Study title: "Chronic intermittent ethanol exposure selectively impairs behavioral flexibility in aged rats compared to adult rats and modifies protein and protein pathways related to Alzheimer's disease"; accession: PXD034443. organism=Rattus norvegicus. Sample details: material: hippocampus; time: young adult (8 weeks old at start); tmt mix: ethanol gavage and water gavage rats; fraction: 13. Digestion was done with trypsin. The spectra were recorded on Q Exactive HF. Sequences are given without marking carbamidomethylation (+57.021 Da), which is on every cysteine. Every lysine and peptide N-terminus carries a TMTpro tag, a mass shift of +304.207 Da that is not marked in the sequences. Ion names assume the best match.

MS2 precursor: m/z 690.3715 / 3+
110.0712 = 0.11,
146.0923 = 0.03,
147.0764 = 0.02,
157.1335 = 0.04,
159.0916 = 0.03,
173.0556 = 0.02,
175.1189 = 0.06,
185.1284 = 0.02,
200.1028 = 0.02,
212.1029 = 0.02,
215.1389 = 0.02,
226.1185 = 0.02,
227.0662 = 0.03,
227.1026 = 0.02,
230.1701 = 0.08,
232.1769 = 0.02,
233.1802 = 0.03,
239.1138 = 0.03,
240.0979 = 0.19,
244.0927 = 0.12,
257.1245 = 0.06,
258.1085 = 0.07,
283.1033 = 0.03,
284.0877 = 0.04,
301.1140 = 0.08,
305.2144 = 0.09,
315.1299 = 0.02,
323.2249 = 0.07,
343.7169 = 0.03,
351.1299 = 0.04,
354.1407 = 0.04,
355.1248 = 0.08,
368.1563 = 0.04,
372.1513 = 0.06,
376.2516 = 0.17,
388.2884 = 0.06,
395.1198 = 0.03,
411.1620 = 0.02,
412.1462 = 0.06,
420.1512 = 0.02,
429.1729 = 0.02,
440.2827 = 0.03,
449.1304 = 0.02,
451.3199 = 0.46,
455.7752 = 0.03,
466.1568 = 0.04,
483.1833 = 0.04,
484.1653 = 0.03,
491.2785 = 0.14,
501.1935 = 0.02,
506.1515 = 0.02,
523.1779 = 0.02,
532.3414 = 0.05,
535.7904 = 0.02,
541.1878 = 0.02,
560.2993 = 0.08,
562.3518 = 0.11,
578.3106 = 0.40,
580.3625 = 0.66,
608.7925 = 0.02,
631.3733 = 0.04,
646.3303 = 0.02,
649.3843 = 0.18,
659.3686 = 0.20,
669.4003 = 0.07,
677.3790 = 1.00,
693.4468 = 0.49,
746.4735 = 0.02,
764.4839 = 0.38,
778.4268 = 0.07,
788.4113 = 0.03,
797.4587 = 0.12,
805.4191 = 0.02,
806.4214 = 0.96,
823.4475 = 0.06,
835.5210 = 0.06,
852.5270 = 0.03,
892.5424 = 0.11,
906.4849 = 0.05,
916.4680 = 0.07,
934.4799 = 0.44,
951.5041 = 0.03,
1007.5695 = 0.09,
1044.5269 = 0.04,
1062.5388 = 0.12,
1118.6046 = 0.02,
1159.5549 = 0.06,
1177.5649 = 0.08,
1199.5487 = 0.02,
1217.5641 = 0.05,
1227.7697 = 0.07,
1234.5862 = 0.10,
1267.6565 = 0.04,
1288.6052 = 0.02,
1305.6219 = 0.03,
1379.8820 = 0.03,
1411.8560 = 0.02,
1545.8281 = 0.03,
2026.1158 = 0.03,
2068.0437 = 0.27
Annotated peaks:
451.3199 → y1+
580.3625 → y2+
693.4468 → y3+
764.4839 → y4+
835.5210 → y5+
892.5424 → y6+
1007.5695 → y7+
376.2516 → b1+
491.2785 → b2+
578.3106 → b3+
677.3790 → b4+
806.4214 → b5+
934.4799 → b6+
1062.5388 → b7+
1177.5649 → b8+
1234.5862 → b9+
1305.6219 → b10+
562.3518 → y2-H2O+
746.4735 → y4-H2O+
1118.6046 → y8-NH3+
560.2993 → b3-H2O+
659.3686 → b4-H2O+
788.4113 → b5-H2O+
916.4680 → b6-H2O+
1044.5269 → b7-H2O+
1159.5549 → b8-H2O+
1217.5641 → b9-NH3+
1288.6052 → b10-NH3+
649.3843 → a4+
778.4268 → a5+
906.4849 → a6+
157.1335 → int(AL-CO)
173.0556 → int(DG)
185.1284 → int(AL)
200.1028 → int(GAA)
240.0979 → int(EQ-H2O)
244.0927 → int(QD)
257.1245 → int(QQ)
258.1085 → int(EQ)
301.1140 → int(QDG)
315.1299 → int(DGAA)
372.1513 → int(QQD)
429.1729 → int(QQDG)
501.1935 → int(EQQD)
305.2144 → whole tag
Peptide: ADSVEQQDGAALEK
Confidence in the match: very strong
Alternatives: none found
Modifications: only the fixed ones
Calculated monoisotopic mass: 2068.0934 Da
Intensity explained: 77%
Cleavages seen: 13 of 13
Residues the ladder does not order: none